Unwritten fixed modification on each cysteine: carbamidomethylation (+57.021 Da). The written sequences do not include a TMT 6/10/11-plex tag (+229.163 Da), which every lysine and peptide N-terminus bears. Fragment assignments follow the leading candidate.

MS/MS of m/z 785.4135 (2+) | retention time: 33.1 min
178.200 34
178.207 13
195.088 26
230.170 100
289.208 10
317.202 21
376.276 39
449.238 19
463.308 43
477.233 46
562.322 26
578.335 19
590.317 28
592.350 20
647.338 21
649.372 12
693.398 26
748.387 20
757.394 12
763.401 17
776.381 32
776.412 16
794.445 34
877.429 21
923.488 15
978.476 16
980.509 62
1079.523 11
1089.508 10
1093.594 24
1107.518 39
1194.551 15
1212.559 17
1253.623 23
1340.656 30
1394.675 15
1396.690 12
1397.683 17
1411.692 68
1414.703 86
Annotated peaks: 376.276: y1 | 463.308: y2 | 592.350: y3 | 693.398: y4 | 794.445: y5 | 923.488: y6 | 980.509: y7 | 1093.594: y8 | 1253.623: y9 | 317.202: b1 | 477.233: b2 | 590.317: b3 | 647.338: b4 | 776.381: b5 | 877.429: b6 | 978.476: b7 | 1107.518: b8 | 1194.551: b9 | 1089.508: b8-H2O | 289.208: a1 | 449.238: a2 | 562.322: a3 | 748.387: a5 | 1079.523: a8 | 776.412: parent-H2O 2+ | 230.170: intact tag
Best candidate: SCLGETTESK (very high)
PTMs: only the fixed ones | Elemental formula: C59[13C]8H114N14[15N]2O24S | Calculated monoisotopic mass: 1568.8122 Da | Explained intensity: 66% | Cleavages seen: 9 of 9 | Observed mass: 1568.812 Da

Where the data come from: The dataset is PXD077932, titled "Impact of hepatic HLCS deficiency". The biological material was derived from Mus musculus. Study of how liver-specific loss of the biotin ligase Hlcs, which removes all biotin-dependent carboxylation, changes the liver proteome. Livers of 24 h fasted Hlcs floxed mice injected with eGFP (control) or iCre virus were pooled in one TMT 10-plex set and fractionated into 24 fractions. Recorded for this sample: run type: fraction series; material: liver; genotype: Hlcs floxed; time: 24 h fasted; tmt mix: eGFP-injected control and iCre-injected Hlcs liver knockout; fraction: 16. Protein cleavage by trypsin. MS/MS on Orbitrap Fusion Lumos, fragmentation by HCD.